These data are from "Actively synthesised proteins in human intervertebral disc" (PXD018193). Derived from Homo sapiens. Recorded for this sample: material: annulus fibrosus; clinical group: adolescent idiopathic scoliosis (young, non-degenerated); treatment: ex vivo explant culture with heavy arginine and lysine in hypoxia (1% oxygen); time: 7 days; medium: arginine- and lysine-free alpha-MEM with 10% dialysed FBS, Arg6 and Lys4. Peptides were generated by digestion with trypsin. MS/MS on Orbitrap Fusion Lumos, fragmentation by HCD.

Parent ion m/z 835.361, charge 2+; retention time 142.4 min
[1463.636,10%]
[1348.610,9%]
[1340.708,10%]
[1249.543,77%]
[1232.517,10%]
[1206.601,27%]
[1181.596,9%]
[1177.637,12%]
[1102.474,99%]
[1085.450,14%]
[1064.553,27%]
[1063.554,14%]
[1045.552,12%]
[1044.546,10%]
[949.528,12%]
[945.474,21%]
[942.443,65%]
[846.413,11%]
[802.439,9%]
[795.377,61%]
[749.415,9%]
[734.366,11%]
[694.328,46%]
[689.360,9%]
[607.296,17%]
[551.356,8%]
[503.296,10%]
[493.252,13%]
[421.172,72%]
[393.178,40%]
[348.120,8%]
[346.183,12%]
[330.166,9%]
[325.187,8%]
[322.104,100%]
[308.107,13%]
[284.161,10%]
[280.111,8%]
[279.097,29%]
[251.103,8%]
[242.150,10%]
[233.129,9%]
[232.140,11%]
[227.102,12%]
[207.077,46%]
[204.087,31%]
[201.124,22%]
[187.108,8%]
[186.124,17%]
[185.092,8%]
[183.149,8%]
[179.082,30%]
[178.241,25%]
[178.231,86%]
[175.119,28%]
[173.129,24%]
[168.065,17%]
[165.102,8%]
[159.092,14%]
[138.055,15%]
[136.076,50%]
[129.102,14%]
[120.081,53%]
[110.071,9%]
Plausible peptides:
1) (carb)-YDVFC(cam)FTSNFNGR, probability 90%
Theoretical neutral mass: 1668.6991 Da | Explained intensity: 58% | Cleavages seen: 12 of 12 | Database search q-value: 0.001 | From protein: Hyaluronan and proteoglycan link protein 1 (HAPLN1, P10915) | Residues: 248-260 | Taxon: Homo sapiens | Observed mass: 1668.707 Da | Residues whose order the peaks leave open: none
Assigned peaks:
175.119 y1
232.140 y2
346.183 y3
493.252 y4
607.296 y5
694.328 y6
795.377 y7
942.443 y8
1102.474 y9
1249.543 y10
1348.610 y11
1463.636 y12
207.077 b1
322.104 b2
421.172 b3
1085.450 y9-NH3
1232.517 y10-NH3
179.082 a1
393.178 a3
280.111 FC(cam)-CO internal
308.107 FC(cam) internal
120.081 immonium F
136.076 immonium Y